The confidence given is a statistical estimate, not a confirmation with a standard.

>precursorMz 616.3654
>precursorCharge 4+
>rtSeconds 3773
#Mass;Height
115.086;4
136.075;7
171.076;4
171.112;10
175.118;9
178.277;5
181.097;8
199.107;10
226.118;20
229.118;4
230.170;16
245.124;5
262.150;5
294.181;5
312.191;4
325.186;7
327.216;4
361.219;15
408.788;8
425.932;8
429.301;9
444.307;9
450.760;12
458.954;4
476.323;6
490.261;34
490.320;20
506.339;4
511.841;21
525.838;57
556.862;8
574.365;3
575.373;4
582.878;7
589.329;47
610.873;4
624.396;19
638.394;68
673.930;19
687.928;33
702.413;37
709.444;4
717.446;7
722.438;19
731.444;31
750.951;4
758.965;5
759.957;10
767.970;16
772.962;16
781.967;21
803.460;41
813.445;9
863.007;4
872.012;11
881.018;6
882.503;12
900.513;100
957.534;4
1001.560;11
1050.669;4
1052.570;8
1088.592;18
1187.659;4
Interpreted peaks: y1 175.118; y2 262.150; y3 361.219; y4 490.261; y5 589.329; y6 702.413; y7 803.460; y8 900.513; y8²⁺ 450.760; y9 1001.560; y10 1088.592; y11 1187.659; b4²⁺ 490.320; b4³⁺ 327.216; b5 1050.669; b5²⁺ 525.838; b6²⁺ 574.365; b7²⁺ 638.394; b7³⁺ 425.932; b8²⁺ 687.928; b8³⁺ 458.954; b9²⁺ 731.444; b10²⁺ 781.967; b12²⁺ 881.018; y2-NH3 245.124; y8-H2O 882.503; b9-H2O²⁺ 722.438; b10-H2O²⁺ 772.962; b12-H2O²⁺ 872.012; int TP-CO 171.112; int TP-H2O 181.097; int TP 199.107; int PQ 226.118; int VE 229.118; int PTL-H2O 294.181; int PTL 312.191; int PQV 325.186; int K(+229.16)A 429.301; imm Y 136.075; intact tag 230.170
Match: YTK(+229.16)K(+229.16)APQVSTPTLVEVSR
Assignment confidence: very high
Mods: a TMT 6/10/11-plex tag on K3 and a TMT 6/10/11-plex tag on K4; Calculated monoisotopic mass: 2461.4310 Da; Intensity explained: 80%; Bonds covered: 14 of 17; Protein match: Albumin (ALB, P49822); Residues: 435-452; Order not shown by the fragments: Y1-K4

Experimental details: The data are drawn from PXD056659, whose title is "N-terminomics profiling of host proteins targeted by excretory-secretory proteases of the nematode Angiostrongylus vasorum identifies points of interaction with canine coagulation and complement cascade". Organisms in this study: Canis lupus familiaris and Angiostrongylus vasorum. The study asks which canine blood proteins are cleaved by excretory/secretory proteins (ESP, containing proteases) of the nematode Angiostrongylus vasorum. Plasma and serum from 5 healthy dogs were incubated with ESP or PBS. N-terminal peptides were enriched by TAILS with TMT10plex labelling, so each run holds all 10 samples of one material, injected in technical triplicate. Experimental condition: material: serum; health: healthy; tmt channels: Angiostrongylus vasorum ESP-treated and PBS control, 5 dogs each; extract: post-polymer N-terminal peptides (TAILS). Protein cleavage by trypsin. Spectra were recorded on Orbitrap Fusion Lumos using HCD fragmentation.